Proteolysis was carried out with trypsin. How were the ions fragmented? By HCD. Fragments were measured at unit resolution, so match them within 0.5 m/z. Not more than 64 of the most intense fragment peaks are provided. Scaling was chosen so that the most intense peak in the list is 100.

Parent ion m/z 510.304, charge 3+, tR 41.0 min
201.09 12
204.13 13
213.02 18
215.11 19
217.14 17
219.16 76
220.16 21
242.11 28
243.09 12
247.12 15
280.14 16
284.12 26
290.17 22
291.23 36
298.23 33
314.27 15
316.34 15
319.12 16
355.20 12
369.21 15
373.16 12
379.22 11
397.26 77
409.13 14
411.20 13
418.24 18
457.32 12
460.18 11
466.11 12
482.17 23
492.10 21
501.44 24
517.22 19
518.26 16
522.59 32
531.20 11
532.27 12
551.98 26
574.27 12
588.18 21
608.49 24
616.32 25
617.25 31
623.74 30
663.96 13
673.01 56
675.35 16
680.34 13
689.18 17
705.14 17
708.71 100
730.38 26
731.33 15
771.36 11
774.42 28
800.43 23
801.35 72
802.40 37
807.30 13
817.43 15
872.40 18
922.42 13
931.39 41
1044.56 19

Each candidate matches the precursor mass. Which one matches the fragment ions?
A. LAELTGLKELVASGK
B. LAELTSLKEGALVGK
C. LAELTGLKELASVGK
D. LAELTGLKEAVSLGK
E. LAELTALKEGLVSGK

E, that is, LAELTALKEGLVSGK.

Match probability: 99%
Peak identities: {"y2": 204.13, "y3": 291.23, "b3": 314.27, "y8^2 or b4-H2O": 409.13, "y9^2": 466.11, "y10^2": 501.44, "y11^2": 551.98, "y12^2": 608.49, "y13^2": 673.01, "y7": 689.18, "y14^2": 708.71, "y8": 817.43}